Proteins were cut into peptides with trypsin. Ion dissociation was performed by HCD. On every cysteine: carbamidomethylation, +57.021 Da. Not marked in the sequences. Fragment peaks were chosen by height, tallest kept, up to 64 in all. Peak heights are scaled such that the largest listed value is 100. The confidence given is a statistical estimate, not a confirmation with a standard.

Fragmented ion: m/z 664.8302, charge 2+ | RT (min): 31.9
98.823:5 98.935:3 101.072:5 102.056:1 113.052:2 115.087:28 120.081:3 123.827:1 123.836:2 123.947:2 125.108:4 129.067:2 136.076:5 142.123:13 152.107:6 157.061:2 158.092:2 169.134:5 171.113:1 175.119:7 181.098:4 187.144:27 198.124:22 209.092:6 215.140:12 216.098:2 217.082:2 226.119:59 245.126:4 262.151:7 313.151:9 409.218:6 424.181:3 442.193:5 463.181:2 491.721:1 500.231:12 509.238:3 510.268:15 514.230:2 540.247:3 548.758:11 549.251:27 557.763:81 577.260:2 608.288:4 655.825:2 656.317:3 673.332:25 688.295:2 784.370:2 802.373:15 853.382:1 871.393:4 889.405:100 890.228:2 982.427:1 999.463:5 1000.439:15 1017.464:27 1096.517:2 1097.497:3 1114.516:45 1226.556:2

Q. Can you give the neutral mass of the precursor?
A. M = (m/z − 1.00728) × 2 = 1327.646 Da.

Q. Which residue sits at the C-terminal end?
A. Residue: arginine (R).

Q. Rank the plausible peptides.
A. LTPQSEYTFSR [0.99]

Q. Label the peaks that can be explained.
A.
- 175.119: y_1
- 262.151: y_2
- 409.218: y_3
- 510.268: y_4
- 673.332: y_5
- 802.373: y_6
- 889.405: y_7
- 1017.464: y_8
- 509.238: y_8++
- 1114.516: y_9
- 557.763: y_9++
- 608.288: y_10++
- 215.140: b_2
- 158.092: y_1-NH3
- 245.126: y_2-NH3
- 784.370: y_6-H2O
- 871.393: y_7-H2O
- 999.463: y_8-H2O
- 1000.439: y_8-NH3
- 500.231: y_8-H2O++
- 1096.517: y_9-H2O
- 1097.497: y_9-NH3
- 548.758: y_9-H2O++
- 549.251: y_9-NH3++
- 187.144: a_2
- 655.825: precursor-H2O++
- 198.124: internal-PQ-CO
- 216.098: internal-QS
- 217.082: internal-SE
- 226.119: internal-PQ
- 313.151: internal-PQS
- 442.193: internal-PQSE
- 101.072: immonium Q
- 102.056: immonium E
- 120.081: immonium F
- 136.076: immonium Y

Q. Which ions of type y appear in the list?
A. y1, y2, y3, y4, y5, y6, y7, y8, y9 and y10.

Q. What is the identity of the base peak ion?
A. The peak at m/z 889.405 belongs to y_7, i.e. the last 7 residues (SEYTFSR), charge 1+.

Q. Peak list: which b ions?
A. b2.